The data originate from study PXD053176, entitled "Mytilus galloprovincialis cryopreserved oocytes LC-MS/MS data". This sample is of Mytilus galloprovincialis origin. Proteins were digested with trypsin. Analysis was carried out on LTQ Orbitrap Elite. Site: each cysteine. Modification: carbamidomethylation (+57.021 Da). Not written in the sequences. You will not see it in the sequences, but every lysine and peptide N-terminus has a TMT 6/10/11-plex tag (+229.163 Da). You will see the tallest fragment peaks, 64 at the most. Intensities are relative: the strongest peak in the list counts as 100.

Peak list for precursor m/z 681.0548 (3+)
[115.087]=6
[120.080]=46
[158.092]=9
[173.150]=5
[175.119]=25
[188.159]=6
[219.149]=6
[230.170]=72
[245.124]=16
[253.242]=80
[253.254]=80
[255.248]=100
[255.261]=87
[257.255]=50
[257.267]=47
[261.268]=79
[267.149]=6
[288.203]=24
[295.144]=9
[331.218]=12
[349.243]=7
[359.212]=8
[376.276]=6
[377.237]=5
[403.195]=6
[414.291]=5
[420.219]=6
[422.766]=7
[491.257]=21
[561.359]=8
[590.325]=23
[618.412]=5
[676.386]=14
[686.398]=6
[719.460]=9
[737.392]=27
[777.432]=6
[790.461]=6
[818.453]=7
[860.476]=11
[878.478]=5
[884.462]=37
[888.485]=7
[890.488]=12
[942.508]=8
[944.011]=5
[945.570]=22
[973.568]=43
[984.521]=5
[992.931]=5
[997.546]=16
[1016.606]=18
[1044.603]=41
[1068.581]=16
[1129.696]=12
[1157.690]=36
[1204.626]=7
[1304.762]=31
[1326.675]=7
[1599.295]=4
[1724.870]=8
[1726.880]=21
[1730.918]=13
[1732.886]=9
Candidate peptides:
1) EKQEAIFFVAGTSR (confident)
Modifications: only the fixed ones | Matched intensity: 41% | Cleavages seen: 10 of 13 | Measured neutral mass: 2040.143 Da
Ion assignments: imm. F 120.080, y1-17 158.092, y1 175.119, tag ion 230.170, y2-17 245.124, a1 331.218, b1 359.212, y4-17 403.195, y4 420.219, b3^2 422.766, y5 491.257, y6 590.325, int(KQEA) 686.398, y7 737.392, y8 884.462, a4 945.570, b4 973.568, y9 997.546, a5 1016.606, b5 1044.603, y10 1068.581, a6 1129.696, b6 1157.690, b7 1304.762